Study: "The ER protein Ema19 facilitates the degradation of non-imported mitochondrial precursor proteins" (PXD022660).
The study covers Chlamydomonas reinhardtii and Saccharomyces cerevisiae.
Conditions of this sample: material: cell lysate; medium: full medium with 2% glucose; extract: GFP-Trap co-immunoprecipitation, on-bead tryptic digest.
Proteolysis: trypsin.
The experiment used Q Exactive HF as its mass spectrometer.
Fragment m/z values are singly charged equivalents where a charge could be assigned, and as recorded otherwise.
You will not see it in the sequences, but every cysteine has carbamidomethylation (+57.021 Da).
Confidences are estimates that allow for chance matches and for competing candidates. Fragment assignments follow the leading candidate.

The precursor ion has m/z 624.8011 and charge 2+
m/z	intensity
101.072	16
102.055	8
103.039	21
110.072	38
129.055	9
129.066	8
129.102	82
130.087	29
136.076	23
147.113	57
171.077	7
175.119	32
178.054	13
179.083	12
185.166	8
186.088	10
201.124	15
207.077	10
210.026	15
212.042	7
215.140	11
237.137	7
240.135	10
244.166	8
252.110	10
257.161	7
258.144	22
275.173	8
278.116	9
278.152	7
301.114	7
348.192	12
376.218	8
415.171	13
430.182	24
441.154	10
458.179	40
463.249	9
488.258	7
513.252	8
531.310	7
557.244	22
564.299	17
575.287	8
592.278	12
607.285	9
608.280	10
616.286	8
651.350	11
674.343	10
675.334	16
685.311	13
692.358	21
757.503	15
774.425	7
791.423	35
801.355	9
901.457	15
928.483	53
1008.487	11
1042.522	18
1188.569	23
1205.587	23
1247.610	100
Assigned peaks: 147.113 is y1 +K; 275.173 is y2 +Q; 376.218 is y3 +T; 463.249 is y4 +S; 564.299 is y5 +T; 692.358 is y6 +Q; 791.423 is y7 +V; 928.483 is y8 +H; 1042.522 is y9 +N; 207.077 is b1 +[Carbamyl]-Y; 458.179 is b3 +NH; 557.244 is b4 +V; 685.311 is b5 +Q; 129.102 is y1-H2O; 130.087 is y1-NH3; 257.161 is y2-H2O; 258.144 is y2-NH3; 674.343 is y6-H2O; 675.334 is y6-NH3; 513.252 is y9-NH3++; 441.154 is b3-NH3; 179.083 is a1; 430.182 is a3; 616.286 is precursor-NH3++; 252.110 is NH internal; 101.072 is Q immonium; 110.072 is H immonium; 136.076 is Y immonium
Ranking:
#1 [Carbamyl]-YNHVQTSTQK (prob. 90%)
Chemical formula: C52H81N17O19 | Calculated mass: 1247.5895 Da | Mass error: -1.5 ppm | Precursor neutral mass: 1247.588 Da